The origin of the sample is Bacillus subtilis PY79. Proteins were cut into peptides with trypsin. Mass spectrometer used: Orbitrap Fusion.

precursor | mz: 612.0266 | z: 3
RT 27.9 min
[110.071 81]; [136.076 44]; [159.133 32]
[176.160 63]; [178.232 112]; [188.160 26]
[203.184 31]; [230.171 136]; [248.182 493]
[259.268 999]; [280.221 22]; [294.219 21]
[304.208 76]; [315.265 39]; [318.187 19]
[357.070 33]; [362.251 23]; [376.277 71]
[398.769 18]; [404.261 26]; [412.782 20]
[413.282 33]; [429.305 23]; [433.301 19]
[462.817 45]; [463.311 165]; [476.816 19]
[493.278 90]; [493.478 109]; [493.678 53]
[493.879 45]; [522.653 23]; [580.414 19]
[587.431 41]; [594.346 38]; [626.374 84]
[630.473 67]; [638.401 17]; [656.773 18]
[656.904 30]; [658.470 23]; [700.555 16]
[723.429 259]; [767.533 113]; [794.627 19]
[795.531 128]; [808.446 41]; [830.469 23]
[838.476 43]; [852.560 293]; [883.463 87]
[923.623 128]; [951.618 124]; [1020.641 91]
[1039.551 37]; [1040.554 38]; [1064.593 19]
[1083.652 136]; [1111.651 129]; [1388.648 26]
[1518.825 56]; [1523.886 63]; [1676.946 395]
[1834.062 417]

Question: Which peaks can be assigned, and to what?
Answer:
376.277	y1
463.311	y2
626.374	y3
723.429	y4
883.463	y5
1039.551	y7
587.431	b1
294.219	b1^2
658.470	b2
795.531	b3
951.618	b5
1111.651	b6
630.473	a2
767.533	a3
923.623	a5
1083.652	a6
1834.062	prec
110.071	Imm-H
136.076	Imm-Y
230.171	tag ion
1040.554	y7 iso1

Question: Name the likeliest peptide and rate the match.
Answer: [+229.1629]-K[+229.1629]AHGVC[+57.0215]PYSK[+229.1629]
Probability correct: 99%
Competing matches: none

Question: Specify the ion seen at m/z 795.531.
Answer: The ion b3 accounts for m/z 795.531: the first 3 residues (KAH), charge 1+.

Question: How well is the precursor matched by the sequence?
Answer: Computed m/z 612.0253, giving +2.2 ppm error.